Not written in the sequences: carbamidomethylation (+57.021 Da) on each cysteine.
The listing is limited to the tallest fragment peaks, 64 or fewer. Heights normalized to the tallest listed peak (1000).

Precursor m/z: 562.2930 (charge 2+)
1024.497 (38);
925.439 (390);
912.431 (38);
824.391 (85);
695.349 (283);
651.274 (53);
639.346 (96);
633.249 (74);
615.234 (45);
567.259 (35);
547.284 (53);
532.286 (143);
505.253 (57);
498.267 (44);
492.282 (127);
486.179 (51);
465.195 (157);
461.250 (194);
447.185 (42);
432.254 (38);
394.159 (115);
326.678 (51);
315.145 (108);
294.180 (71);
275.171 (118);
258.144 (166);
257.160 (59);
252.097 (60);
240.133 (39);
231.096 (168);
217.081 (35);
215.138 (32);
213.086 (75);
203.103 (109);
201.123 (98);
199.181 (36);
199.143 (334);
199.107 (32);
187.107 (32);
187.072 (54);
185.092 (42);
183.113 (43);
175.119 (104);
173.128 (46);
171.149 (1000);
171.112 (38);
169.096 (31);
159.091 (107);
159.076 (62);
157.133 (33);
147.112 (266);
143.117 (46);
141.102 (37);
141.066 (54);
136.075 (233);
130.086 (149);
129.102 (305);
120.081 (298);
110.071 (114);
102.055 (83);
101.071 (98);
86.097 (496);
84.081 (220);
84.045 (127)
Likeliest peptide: VVTEYAWQK (very high)
Modifications: none; Monoisotopic mass: 1122.5710 Da; Matched intensity: 68%; Bonds covered: 8 of 8; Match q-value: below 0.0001; Source protein: Glutamate receptor ionotropic, delta-2 (Grid2, Q61625); Organism: Mus musculus; Order taken from the database: none
Identified fragments:
  84.045 immonium E-H2O
  84.081 immonium K-NH3
  101.071 immonium Q
  102.055 immonium E
  129.102 y(1)-H2O
  130.086 y(1)-NH3
  136.075 immonium Y
  147.112 y(1)
  159.091 immonium W
  171.149 a(2)
  173.128 internal VT-CO
  183.113 internal VT-H2O
  199.143 b(2)
  201.123 internal VT
  203.103 internal TE-CO
  213.086 internal TE-H2O
  231.096 internal TE
  257.160 y(2)-H2O
  258.144 y(2)-NH3
  275.171 y(2)
  315.145 internal WQ
  394.159 internal TEY
  461.250 y(3)
  465.195 internal TEYA
  532.286 y(4)
  695.349 y(5)
  824.391 y(6)
  925.439 y(7)
  1024.497 y(8)

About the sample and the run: The material is from Mus musculus. Digestion: trypsin. Measured on Q Exactive Plus (HCD).